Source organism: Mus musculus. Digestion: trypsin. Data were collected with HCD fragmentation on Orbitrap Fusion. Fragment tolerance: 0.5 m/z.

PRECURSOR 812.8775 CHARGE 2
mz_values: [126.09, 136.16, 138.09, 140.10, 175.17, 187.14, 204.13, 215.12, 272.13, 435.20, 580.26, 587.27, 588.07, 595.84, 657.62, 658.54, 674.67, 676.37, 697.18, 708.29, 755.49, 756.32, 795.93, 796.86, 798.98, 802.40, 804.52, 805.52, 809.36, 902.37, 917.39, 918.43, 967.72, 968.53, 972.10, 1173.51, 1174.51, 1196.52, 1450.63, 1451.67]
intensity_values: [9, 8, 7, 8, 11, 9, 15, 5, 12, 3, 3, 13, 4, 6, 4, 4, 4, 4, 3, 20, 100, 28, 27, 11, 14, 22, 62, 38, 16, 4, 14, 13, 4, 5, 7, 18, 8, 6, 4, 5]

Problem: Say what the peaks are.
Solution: 755.49: y13²⁺, 802.40: b7, 708.29: y6, 1173.51: y10-NH3, 917.39: b8, 587.27: y10-H2O²⁺ or y10-NH3²⁺, 272.13: b3, 175.17: y1, 187.14: a2, 136.16: imm Y, 1174.51: y10-NH3 13C, 215.12: b2, 1451.67: b13 13C, 1450.63: b13, 435.20: b4, 580.26: y4

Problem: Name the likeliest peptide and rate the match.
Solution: DVGYPNRDGAYQNR
Match confidence: high, 99%

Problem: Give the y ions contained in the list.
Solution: y1, y4, y6 and y13.

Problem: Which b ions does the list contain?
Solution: b2, b3, b4, b7, b8 and b13.

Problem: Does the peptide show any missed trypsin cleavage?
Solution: 1 found, after R7.